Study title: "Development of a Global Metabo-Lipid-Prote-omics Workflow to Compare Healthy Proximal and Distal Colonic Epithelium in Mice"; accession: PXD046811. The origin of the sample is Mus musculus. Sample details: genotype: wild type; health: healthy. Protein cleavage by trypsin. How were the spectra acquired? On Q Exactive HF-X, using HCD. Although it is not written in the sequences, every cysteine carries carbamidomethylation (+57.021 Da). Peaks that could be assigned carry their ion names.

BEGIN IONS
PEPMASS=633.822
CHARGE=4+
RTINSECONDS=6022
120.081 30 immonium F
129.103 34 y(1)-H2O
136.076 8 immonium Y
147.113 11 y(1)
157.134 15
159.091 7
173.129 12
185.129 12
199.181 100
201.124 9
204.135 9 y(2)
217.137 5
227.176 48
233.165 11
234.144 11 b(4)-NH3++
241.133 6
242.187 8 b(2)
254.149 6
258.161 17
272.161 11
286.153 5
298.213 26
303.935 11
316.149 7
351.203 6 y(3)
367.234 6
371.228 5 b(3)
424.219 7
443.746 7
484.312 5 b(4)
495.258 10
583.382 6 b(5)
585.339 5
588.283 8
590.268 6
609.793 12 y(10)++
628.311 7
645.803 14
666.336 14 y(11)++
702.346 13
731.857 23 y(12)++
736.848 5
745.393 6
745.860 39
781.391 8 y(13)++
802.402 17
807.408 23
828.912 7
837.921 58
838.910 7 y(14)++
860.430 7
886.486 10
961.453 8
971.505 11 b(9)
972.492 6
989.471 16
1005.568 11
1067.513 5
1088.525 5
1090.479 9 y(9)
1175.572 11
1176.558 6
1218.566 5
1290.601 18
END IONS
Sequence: LKEIVADSDVMLKEGYENFFGK
Chance of being right: 99%
Could also be: none
Modifications: none; Molecular formula: C115H178N26O36S; Intensity explained: 25%; Backbone bonds with an ion: 13 of 21; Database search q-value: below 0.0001; Precursor neutral mass: 2531.259 Da; Residues the ladder does not order: L1-K2, A6-S8, E14-F19